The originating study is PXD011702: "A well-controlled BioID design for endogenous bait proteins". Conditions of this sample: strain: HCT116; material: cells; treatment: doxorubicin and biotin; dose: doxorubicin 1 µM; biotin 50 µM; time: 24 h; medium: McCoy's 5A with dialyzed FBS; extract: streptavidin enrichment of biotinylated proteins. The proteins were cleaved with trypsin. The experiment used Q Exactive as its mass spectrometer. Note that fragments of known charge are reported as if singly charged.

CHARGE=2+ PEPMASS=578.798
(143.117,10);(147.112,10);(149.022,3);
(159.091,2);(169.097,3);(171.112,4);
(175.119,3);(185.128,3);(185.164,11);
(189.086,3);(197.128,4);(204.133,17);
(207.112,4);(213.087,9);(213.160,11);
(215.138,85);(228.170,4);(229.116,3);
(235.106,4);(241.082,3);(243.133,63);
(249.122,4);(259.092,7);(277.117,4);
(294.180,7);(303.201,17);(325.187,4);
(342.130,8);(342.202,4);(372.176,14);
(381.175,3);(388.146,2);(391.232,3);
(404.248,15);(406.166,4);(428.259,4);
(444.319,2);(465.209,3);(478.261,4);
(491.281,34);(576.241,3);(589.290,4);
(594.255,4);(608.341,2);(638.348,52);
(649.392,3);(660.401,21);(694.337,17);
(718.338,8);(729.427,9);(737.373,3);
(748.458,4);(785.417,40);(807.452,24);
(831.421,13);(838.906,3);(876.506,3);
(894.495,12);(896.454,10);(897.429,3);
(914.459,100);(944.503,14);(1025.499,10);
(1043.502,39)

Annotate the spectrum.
{"147.112": "y1+ +K", "204.133": "y2+ +G", "303.201": "y3+ +V", "404.248": "y4+ +T", "491.281": "y5+ +S", "638.348": "y6+ +F", "785.417": "y7+ +F", "914.459": "y8+ +E", "1043.502": "y9+ +E", "243.133": "b2+ +LE", "372.176": "b3+ +E", "896.454": "y8-H2O+", "897.429": "y8-NH3+", "1025.499": "y9-H2O+", "215.138": "a2+", "189.086": "int(ST)", "207.112": "int(FS-CO)", "235.106": "int(FS)", "241.082": "int(EE-H2O)", "249.122": "int(EF-CO)", "259.092": "int(EE)", "277.117": "int(EF)"}

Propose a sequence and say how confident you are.
#1 LEEFFSTVGK: 99%

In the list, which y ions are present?
y1, y2, y3, y4, y5, y6, y7, y8 and y9.